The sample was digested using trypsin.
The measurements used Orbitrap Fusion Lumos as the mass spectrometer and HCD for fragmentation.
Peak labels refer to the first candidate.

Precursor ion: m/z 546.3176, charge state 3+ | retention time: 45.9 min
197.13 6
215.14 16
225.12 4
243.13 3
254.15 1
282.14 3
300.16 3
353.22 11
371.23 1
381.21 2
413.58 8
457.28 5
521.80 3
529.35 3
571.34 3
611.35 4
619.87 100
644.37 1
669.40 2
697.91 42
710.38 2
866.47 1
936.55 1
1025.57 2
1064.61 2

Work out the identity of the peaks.
529.35 → y4
644.37 → y5
457.28 → y7++
521.80 → y8++
571.34 → y9++
619.87 → y10++
669.40 → y11++
697.91 → y12++
243.13 → b2
300.16 → b3
1025.57 → y8-NH3
225.12 → b2-H2O
282.14 → b3-H2O
381.21 → b4-H2O
215.14 → a2
197.13 → internal VP
254.15 → internal GVP
353.22 → internal GVPV
710.38 → internal PVELRD

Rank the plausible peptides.
EIGVPVELRDILQR (0.99)

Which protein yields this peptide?
Mitochondrial respiratory chain complexes assembly protein rca1-like protein (CTHT_0029080, G0S820, Chaetomium thermophilum), residues 112 to 125.

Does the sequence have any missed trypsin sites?
1 missed, following R9.

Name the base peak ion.
For m/z 619.87, the assignment is y10++: the last 10 residues (PVELRDILQR), charge 2+.